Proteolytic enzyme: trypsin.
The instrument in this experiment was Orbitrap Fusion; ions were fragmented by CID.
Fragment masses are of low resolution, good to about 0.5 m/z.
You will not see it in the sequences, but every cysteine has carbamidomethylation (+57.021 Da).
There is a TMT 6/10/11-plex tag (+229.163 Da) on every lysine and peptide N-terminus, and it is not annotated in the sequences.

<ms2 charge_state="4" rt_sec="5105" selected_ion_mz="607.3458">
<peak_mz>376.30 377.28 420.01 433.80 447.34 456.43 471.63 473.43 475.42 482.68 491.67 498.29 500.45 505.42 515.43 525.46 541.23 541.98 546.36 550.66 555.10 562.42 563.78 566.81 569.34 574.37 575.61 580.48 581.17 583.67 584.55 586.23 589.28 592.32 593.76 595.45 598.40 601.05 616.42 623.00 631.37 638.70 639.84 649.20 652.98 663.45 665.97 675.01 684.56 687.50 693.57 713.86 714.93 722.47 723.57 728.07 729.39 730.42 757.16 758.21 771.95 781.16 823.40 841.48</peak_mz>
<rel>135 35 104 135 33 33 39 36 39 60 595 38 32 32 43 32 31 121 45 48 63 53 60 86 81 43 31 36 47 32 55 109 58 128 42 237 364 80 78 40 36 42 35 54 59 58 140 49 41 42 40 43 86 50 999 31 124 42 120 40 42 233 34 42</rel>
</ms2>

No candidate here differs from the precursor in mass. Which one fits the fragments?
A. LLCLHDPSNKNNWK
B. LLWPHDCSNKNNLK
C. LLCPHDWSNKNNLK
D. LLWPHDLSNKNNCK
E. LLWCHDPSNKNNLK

Option A. Matches (b and y ions) = 19 for A, 6 for B, 6 for C, 8 for D and 6 for E.

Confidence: firm
Annotated peaks: [(723.57, "y8++"), (491.67, "b6++"), (598.40, "b3-H2O"), (781.16, "y9++"), (665.97, "y7-H2O++"), (433.80, "b5++"), (376.30, "y1"), (729.39, "b4"), (566.81, "y10+++"), (616.42, "b3"), (562.42, "y2"), (730.42, "b4 M+1"), (377.28, "y1 M+1"), (456.43, "b2")]